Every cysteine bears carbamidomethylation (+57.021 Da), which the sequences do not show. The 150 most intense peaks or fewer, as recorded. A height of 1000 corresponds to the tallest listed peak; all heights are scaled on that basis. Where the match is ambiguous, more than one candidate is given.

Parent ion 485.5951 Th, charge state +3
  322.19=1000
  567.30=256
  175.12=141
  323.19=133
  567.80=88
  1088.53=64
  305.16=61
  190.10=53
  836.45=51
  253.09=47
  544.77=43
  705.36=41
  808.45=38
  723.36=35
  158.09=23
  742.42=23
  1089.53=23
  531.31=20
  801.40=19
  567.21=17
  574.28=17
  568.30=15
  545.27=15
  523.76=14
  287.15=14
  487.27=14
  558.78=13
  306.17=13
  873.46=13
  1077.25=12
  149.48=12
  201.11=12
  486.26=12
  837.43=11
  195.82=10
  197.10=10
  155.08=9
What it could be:
1) VLSEIFSPM(ox)LFR 0.55
Ions assigned:
322.19  y2
175.12  y1
323.19  y2 isotope
305.16  y2-NH3
158.09  y1-NH3
873.46  b8

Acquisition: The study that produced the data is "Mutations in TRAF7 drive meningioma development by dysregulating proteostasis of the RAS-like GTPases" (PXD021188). Sample: Homo sapiens. Experimental condition: material: primary meningeal cells; extract: tryptic digest, total proteome. The digestion used trypsin. MS used: Q Exactive HF.